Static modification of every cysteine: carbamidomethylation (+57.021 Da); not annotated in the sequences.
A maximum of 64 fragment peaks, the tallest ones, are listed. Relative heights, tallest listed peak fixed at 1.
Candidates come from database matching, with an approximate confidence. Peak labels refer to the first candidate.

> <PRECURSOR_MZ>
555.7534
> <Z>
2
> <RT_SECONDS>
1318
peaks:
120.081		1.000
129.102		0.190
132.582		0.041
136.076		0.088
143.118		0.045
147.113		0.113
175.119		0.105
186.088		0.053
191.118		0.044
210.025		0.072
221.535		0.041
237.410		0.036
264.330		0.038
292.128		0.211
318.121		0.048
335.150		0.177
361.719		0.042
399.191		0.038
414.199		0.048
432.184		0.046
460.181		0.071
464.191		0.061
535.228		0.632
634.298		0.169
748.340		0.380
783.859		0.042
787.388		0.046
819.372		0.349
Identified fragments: y1 +R (175.119), y2 +C (335.150), y3 +E (464.191), y4 +A (535.228), y5 +V (634.298), y6 +N (748.340), y7 +A (819.372), b3 +SGF (292.128), y2-NH3 (318.121), b5-NH3 (460.181), AN internal (186.088), NVAE internal (414.199), immonium F (120.081)
Candidate sequences:
* SGFANVAECR (prob. 99%)
PTMs: only the fixed ones; Chemical formula: C45H71N15O16S; Calculated monoisotopic mass: 1109.4924 Da; Matched intensity: 78%; Cleavages seen: 7 of 9; Precursor neutral mass: 1109.492 Da; Stretches of unproven order: S1-F3

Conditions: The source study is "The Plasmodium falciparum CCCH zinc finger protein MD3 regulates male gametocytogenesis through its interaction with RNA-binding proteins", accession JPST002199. Recorded for this sample: organism: Plasmodium falciparum. Protease: trypsin. Tandem mass spectra were obtained by HCD.